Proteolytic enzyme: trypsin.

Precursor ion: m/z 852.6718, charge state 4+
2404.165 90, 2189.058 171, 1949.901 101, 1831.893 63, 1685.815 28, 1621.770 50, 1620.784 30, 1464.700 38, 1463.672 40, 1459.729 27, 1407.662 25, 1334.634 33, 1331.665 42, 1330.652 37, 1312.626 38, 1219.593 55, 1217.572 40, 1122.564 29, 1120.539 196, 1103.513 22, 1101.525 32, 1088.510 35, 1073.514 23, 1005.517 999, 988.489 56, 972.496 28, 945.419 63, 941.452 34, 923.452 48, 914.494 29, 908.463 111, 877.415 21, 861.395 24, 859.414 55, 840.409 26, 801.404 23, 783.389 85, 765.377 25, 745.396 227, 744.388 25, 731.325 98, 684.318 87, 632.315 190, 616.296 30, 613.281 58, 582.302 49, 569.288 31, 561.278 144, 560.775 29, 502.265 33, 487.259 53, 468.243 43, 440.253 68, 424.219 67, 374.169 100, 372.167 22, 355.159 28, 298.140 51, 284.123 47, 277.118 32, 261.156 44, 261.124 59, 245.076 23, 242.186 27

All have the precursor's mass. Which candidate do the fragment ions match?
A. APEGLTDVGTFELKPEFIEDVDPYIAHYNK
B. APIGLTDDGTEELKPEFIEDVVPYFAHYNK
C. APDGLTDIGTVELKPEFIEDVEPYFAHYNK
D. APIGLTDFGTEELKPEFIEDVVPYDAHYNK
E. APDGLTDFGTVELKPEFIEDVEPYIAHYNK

A. The counts of b and y ions that match are 26 for A, 8 for B, 8 for C, 6 for D and 8 for E.

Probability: 0.99
Marked peaks: 261.16: y2, 424.22: y3, 561.28: y4, 632.32: y5, 745.40: y6, 908.46: y7, 1005.52: y8, 1120.54: y9, 560.78: y9 2+, 1219.59: y10, 1334.63: y11, 1463.67: y12, 1949.90: y16, 298.14: b3, 355.16: b4, 468.24: b5, 569.29: b6, 684.32: b7, 783.39: b8, 840.41: b9, 941.45: b10, 1088.51: b11, 1217.57: b12, 1330.65: b13, 1831.89: b17, 2189.06: b20, 988.49: y8-NH3, 1103.51: y9-NH3, 765.38: b8-H2O, 923.45: b10-H2O, 1312.63: b13-H2O, 440.25: a5, 242.19: internal LK, 245.08: internal ED, 261.12: internal PY, 277.12: internal FE, 284.12: internal PEG, 372.17: internal AHY, 374.17: internal PEF, 502.27: internal KPEF, 582.30: internal PYIAH, 613.28: internal PEGLTD, 616.30: internal PEFIE, 731.33: internal PEFIED, 1331.67: b13 iso1